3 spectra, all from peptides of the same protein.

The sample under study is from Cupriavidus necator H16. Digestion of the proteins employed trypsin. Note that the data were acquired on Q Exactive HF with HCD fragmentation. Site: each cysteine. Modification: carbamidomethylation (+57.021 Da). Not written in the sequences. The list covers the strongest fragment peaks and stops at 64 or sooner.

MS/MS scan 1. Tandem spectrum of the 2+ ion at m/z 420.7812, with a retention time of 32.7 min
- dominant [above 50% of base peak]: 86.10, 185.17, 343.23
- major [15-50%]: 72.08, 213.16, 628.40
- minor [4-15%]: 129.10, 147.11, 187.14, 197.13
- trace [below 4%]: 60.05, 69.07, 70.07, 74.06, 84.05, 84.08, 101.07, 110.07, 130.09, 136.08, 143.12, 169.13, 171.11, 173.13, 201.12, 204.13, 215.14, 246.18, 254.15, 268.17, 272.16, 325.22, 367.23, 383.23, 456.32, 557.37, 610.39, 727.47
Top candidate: IVATIPVK
Assignment confidence: 0.99
Ions assigned: 70.07: imm(P), 72.08: imm(V), 74.06: imm(T), 84.08: imm(K-NH3), 86.10: imm(L/I), 129.10: y1-H2O, 130.09: y1-NH3, 143.12: internal VA-CO, 147.11: y1, 169.13: internal PV-CO, 171.11: internal VA, 185.17: a2, 187.14: internal TI-CO, 197.13: internal PV, 213.16: b2, 215.14: internal TI, 246.18: y2, 254.15: internal VAT-H2O, 272.16: internal VAT, 325.22: y3-H2O, 343.23: y3, 367.23: b4-H2O, 383.23: internal ATIP, 456.32: y4, 557.37: y5, 610.39: y6-H2O, 628.40: y6, 727.47: y7

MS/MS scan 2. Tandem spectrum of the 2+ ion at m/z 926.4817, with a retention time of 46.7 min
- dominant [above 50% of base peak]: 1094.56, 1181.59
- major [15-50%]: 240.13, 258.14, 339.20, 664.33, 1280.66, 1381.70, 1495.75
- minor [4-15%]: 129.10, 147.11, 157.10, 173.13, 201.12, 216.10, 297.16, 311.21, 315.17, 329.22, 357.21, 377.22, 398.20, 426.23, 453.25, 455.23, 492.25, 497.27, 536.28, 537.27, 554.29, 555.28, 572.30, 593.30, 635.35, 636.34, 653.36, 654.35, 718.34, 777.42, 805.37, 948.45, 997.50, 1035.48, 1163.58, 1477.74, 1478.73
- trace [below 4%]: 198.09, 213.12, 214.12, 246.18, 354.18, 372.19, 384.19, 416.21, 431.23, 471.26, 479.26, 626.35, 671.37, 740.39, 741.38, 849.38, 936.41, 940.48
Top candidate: GVTVNTVSPGYIATDMVK
Assignment confidence: 0.99
Ions assigned: 129.10: a2, 147.11: y1, 157.10: b2, 173.13: internal VT-CO, 198.09: internal NT-H2O, 201.12: internal VT, 214.12: internal VN, 216.10: internal NT, 240.13: b3-H2O, 246.18: y2, 258.14: b3, 297.16: internal TVN-H2O, 315.17: internal TVN, 329.22: a4, 339.20: b4-H2O, 357.21: b4, 377.22: y3, 416.21: internal TVNT, 431.23: internal PGYI, 453.25: b5-H2O, 471.26: b5, 492.25: y4, 554.29: b6-H2O, 555.28: b6-NH3, 572.30: b6, 593.30: y5, 653.36: b7-H2O, 654.35: b7-NH3, 664.33: y6, 671.37: b7, 740.39: b8-H2O, 741.38: b8-NH3, 777.42: y7, 940.48: y8, 997.50: y9, 1094.56: y10, 1163.58: y11-H2O, 1181.59: y11, 1280.66: y12, 1381.70: y13, 1477.74: y14-H2O, 1478.73: y14-NH3, 1495.75: y14

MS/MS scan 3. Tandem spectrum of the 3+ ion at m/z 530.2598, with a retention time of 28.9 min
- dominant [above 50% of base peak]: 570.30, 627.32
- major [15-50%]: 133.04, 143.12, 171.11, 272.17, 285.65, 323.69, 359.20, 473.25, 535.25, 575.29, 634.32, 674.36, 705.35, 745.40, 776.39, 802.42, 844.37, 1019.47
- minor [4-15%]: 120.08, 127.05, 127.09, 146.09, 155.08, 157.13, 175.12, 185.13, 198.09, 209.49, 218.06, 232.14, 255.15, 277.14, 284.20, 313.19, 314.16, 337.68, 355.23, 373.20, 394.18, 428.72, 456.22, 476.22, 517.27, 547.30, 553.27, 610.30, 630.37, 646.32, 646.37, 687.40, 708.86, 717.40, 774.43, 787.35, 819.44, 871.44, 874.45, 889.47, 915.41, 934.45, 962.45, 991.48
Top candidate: DGFRVVAGCGPNSPR
Assignment confidence: 0.99
Ions assigned: 120.08: imm(F), 127.09: internal GP-CO, 133.04: imm(C(cam)), 155.08: internal GP, 175.12: y1, 218.06: internal GC, 255.15: y2-NH3, 272.17: y2, 277.14: y5-NH3++, 285.65: y5++, 314.16: y6++, 337.68: b6++, 359.20: y3, 373.20: b7++, 394.18: y7++, 456.22: y4-NH3, 473.25: y4, 476.22: b4, 547.30: a5, 553.27: y5-NH3, 570.30: y5, 575.29: b5, 610.30: y6-NH3, 627.32: y6, 646.37: a6, 674.36: b6, 708.86: y13++, 717.40: a7, 745.40: b7, 774.43: a8, 787.35: y7, 802.42: b8, 844.37: y8, 915.41: y9, 934.45: a9, 962.45: b9, 991.48: a10, 1019.47: b10
Probable second peptide in the scan: AVLAAVSTDGR (2+), giving 171.11: b2, 232.14: y2, 284.20: b3, 355.23: b4, 535.25: y5, 634.32: y6, 705.35: y7, 776.39: y8, 889.47: y9

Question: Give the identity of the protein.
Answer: Acetoacetyl-CoA reductase (phaB, P14697).

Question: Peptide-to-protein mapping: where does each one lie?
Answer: DGFRVVAGCGPNSPR (26-40), GVTVNTVSPGYIATDMVK (175-192), IVATIPVK (202-209).

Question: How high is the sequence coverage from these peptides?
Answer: 41 of 246 amino acid residues (17%).